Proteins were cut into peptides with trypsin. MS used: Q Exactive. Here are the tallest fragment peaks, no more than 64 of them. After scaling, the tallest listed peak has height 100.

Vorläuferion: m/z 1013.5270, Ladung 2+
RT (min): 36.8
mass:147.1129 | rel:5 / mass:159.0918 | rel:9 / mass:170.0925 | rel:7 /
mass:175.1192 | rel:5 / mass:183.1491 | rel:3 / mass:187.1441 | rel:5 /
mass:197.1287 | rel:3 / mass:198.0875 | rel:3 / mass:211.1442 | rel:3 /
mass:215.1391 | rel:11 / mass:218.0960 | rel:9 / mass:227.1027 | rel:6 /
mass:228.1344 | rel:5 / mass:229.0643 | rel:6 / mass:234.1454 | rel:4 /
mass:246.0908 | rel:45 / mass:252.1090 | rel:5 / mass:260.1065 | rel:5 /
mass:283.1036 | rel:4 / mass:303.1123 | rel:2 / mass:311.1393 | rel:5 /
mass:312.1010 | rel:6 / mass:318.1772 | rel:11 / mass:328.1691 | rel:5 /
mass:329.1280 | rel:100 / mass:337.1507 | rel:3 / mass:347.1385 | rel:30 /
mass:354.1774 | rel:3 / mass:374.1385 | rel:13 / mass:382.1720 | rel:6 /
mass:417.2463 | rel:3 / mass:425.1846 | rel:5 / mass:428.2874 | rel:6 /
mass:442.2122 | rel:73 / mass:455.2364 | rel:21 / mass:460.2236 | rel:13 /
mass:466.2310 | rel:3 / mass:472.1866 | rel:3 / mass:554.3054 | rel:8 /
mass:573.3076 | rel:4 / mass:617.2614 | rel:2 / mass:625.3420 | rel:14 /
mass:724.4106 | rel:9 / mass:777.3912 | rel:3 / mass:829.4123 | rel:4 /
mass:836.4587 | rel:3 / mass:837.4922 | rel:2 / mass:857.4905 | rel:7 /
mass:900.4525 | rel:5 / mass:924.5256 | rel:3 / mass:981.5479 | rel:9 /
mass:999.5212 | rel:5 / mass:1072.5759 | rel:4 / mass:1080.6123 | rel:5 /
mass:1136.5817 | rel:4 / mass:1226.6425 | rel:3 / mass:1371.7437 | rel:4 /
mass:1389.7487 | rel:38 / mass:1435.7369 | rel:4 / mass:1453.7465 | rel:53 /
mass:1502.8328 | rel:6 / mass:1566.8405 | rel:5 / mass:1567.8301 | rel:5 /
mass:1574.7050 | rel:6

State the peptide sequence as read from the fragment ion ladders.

Precursor: m/z 1013.5270; charge: 2+; neutral mass: 2025.039 Da.

y series, C-terminal end first, starting from the mass of water plus a proton (19.018):
y1 147.1129: +128.0951 = K
y3 318.1772: +171.0643 = perhaps G + N (order unknown)
y4 455.2364: +137.0592 = H
y5 554.3054: +99.0690 = V
y6 625.3420: +71.0366 = A
y7 724.4106: +99.0686 = V
y8 837.4922: +113.0816 = L/I
y9 924.5256: +87.0334 = S
y10 981.5479: +57.0223 = G
y11 1080.6123: +99.0644 = V
y? 1453.7465: +373.1342 = a gap that this step does not resolve
y? 1566.8405: +113.0940 = L/I
The last y ion falls 459.21 short of MH+, which corresponds to a gap that this step does not resolve

b-ion series, N-terminus onward, starting at 1.007 (a proton):
b2 246.0908: +245.0835 = perhaps M + N (order unknown)
b3 347.1385: +101.0477 = T
b4 460.2236: +113.0851 = L/I
b5 573.3076: +113.0840 = L/I

So far the sequence reads [245.0835 Da]TLL[373.1342 Da]VGSLVAVH[171.0643 Da]K, with masses in place of the unread parts. Mass does not tell L from I, so L stands for either.

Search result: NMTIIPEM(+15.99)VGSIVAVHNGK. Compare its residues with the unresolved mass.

245.0835: NM, 245.083 by calculation
373.1342: PEM(+15.99), 373.131 by calculation
171.0643: NG, 171.064 by calculation
Its calculated mass is 2025.039 Da, and the precursor gives 2025.039.

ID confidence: 0.99
Annotation: 147.1129 (y1+); 183.1491 (internal IP-CO); 187.1441 (internal TI-CO); 197.1287 (internal TI-H2O); 211.1442 (internal IP); 215.1391 (internal TI); 218.0960 (a2+); 227.1027 (internal PE); 229.0643 (b2-NH3+); 246.0908 (b2+); 252.1090 (internal HN); 318.1772 (y3+); 329.1280 (b3-H2O+); 347.1385 (b3+); 374.1385 (internal PEM(+15.99)); 442.2122 (b4-H2O+); 455.2364 (y4+); 460.2236 (b4+); 554.3054 (y5+); 573.3076 (b5+); 617.2614 (internal PEM(+15.99)VGS); 625.3420 (y6+); 724.4106 (y7+); 837.4922 (y8+); 924.5256 (y9+); 981.5479 (y10+); 1080.6123 (y11+); 1389.7487 (y14-CH4SO+); 1435.7369 (y14-H2O+); 1453.7465 (y14+); 1502.8328 (y15-CH4SO+); 1566.8405 (y15+)